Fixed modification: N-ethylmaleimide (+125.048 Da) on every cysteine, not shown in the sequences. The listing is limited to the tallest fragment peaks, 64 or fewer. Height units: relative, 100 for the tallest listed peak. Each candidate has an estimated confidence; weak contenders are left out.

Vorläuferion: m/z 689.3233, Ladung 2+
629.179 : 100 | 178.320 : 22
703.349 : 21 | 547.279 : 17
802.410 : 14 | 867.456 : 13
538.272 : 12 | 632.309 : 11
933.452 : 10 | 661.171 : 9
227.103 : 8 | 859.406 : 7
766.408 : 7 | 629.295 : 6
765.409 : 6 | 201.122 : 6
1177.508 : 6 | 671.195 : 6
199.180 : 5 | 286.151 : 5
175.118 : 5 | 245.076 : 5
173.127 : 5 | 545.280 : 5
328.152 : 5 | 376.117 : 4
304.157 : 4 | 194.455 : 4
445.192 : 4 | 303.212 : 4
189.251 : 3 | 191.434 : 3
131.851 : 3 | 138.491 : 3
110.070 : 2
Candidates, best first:
  SLDEMVASAQGNR, probability 99%
Chemical formula: C54H92N18O22S | Monoisotopic mass: 1376.6354 Da | Precursor mass error: -2.5 ppm | Matched intensity: 26% | Bonds covered: 7 of 12 | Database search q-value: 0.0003 | Protein: Eukaryotic translation initiation factor 3 subunit C (NIP1, A0A2T0AEI7) | Position in protein: 96-108 | Taxon: Rhodotorula toruloides | Observed mass: 1376.632 Da | Stretches of unproven order: S1-L2, D3-E4, A9-N12
What each peak is: 173.127 = a2; 175.118 = y1; 201.122 = b2; 376.117 = internal DEM; 445.192 = b4; 545.280 = y5; 632.309 = y6; 703.349 = y7; 802.410 = y8; 933.452 = y9; 1177.508 = y11

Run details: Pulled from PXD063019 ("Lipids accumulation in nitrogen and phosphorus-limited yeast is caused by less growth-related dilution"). The study's record names Yarrowia lipolytica and Rhodotorula toruloides. Sample conditions: strain: IFO0880; material: cells; method: label-free data-dependent acquisition, Orbitrap Fusion Lumos. The proteins underwent trypsin digestion. Fragmentation type: HCD.